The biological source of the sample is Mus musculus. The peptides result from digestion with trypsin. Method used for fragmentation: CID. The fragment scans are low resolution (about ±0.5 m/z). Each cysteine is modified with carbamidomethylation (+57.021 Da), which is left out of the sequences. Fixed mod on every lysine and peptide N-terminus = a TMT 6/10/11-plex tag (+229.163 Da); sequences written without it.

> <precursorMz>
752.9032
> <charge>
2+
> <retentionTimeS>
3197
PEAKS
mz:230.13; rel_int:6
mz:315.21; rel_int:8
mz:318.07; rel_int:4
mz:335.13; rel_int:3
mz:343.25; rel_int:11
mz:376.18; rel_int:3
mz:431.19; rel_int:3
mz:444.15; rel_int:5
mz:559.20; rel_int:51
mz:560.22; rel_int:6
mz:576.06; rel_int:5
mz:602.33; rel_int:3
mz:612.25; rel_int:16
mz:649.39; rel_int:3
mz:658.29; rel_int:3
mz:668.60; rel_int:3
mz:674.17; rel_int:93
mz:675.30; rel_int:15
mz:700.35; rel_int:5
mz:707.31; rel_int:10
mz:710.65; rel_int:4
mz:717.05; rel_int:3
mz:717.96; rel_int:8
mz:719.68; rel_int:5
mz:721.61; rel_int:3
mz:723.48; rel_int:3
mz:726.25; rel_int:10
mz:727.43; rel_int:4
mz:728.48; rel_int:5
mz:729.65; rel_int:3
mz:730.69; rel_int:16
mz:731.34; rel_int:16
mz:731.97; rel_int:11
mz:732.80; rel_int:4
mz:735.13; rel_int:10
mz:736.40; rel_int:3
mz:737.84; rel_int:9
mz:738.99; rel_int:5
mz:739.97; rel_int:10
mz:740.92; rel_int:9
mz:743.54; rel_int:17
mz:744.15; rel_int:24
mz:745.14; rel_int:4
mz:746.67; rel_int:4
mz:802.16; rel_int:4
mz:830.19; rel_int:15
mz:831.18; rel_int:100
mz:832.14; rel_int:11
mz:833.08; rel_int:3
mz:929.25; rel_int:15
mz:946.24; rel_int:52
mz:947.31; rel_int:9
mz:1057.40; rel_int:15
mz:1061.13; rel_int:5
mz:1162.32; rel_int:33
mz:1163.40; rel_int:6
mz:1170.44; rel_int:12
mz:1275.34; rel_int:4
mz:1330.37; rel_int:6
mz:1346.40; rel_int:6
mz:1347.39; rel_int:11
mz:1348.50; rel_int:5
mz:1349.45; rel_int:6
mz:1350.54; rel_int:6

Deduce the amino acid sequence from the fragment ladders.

With m/z 752.9032 and charge 2+, the precursor has a neutral mass of 1503.792 Da.

y series (read from the C-terminus; start 19.018, water plus a proton):
y2 335.13: +316.11 = perhaps C(+57.02) + R (order unknown)
y4 576.06: +240.93 = perhaps L/I + Q (order unknown)
y ion 831.18: +255.12 = perhaps R + V (order unknown)
y ion 946.24: +115.06 = D
y ion 1162.32: +216.08 = perhaps D + T, or E + S (order unknown)
The whole peptide (MH+) lies 342.48 above the last y ion, matching L/I with the terminal +229.16

With a proton (1.007) as the starting point, the b ladder from the N-terminus reads:
b1 343.25: +342.24 = L/I with the terminal +229.16
b2 444.15: +100.90 = T
b3 559.20: +115.05 = D
b4 674.17: +114.97 = D
b5 731.34: +57.17 = G
b6 830.19: +98.85 = V
b7 929.25: +99.06 = V
b8 1057.40: +128.15 = Q
b9 1170.44: +113.04 = L/I
b10 1330.37: +159.93 = C(+57.02)
From the final b ion to the whole peptide (MH+ minus water): 156.42 = R

The matching sequence is ITDDGVVQICR, which has a calculated mass of 1503.792 Da. The steps do not tell L from I, so the letters chosen there are not shown by the ladders.

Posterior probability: 99%
Ions assigned: a1 at 315.21; y2-NH3 at 318.07; y2 at 335.13; b1 at 343.25; b2 at 444.15; b3 at 559.20; b3 iso1 at 560.22; y4 at 576.06; y5-NH3 at 658.29; b4 at 674.17; b5 at 731.34; precursor-H2O^2 at 743.54; b6 at 830.19; y7 at 831.18; y7 iso1 at 832.14; b7 at 929.25; y8 at 946.24; y8 iso1 at 947.31; b8 at 1057.40; y10 at 1162.32; y10 iso1 at 1163.40; b9 at 1170.44; b10 at 1330.37